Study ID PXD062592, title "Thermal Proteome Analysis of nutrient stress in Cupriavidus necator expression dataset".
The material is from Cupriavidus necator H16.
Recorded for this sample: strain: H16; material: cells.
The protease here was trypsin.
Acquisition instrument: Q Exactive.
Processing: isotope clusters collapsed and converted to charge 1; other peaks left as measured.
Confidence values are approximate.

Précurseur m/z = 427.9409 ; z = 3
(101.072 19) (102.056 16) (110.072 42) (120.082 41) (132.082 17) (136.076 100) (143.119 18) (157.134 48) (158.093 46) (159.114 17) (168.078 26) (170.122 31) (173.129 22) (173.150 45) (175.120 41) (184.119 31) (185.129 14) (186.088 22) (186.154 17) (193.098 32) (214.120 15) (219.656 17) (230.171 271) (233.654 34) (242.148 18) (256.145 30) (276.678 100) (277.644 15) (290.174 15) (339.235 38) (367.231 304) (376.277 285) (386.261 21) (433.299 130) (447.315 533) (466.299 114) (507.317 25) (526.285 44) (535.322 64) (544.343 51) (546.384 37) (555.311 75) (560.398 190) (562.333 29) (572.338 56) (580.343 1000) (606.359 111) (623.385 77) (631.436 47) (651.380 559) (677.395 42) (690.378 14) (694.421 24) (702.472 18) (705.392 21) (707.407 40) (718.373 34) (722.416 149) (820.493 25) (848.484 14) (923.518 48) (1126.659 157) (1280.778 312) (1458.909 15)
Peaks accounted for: 376.277: y1 +K(tmt); 447.315: y2 +A; 560.398: y3 +I; 631.436: y4 +A; 702.472: y5 +A; 367.231: b1 +(tmt)-H; 184.119: b1++; 466.299: b2 +V; 233.654: b2++; 580.343: b3 +N; 651.380: b4 +A; 722.416: b5 +A; 562.333: b3-H2O; 705.392: b5-NH3; 339.235: a1; 623.385: a4; 694.421: a5; 157.134: AI-CO internal; 158.093: NA-CO internal; 185.129: AI internal; 186.088: NA internal; 214.120: VN internal; 110.072: Imm-H; 230.171: tag ion
Leading candidate: (tmt)-HVNAAIAK(tmt)
Confidence: near certain, 99%
Calculated mass: 1280.7971 Da
Error: +3.0 ppm
Matched intensity: 67%
Backbone bonds with an ion: 7 of 7
Protein match: Homoserine dehydrogenase (thrA, Q0K9F8)
Protein's organism: Cupriavidus necator
Observed mass: 1280.801 Da
Order not shown by the fragments: none